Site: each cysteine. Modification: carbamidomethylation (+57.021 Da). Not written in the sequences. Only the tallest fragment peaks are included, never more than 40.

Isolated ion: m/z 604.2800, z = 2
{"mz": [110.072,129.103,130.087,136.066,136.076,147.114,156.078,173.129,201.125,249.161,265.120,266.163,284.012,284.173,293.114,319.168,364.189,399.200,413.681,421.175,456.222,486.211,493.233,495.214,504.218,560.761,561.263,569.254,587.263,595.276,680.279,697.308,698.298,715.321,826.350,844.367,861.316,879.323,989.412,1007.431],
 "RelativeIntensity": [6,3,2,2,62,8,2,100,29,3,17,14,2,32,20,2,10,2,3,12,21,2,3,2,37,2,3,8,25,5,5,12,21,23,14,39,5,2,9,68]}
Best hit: SLYEQMGDHK (99%)
Theoretical neutral mass: 1206.5339 Da
Intensity explained: 96%
Stretches of unproven order: none
Interpreted peaks: 147.11 y1, 284.17 y2, 399.20 y3, 456.22 y4, 587.26 y5, 715.32 y6, 844.37 y7, 1007.43 y8, 504.22 y8 2+, 560.76 y9 2+, 201.13 b2, 364.19 b3, 493.23 b4, 129.10 y1-H2O, 130.09 y1-NH3, 266.16 y2-H2O, 569.25 y5-H2O, 697.31 y6-H2O, 698.30 y6-NH3, 826.35 y7-H2O, 413.68 y7-H2O 2+, 989.41 y8-H2O, 495.21 y8-H2O 2+, 173.13 a2, 595.28 prec-H2O 2+, 265.12 int(YE-CO), 293.11 int(YE), 421.18 int(YEQ), 110.07 imm. H, 136.08 imm. Y, 561.26 y9 2+ M+1

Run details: Species: Homo sapiens. The fragmentation method was HCD.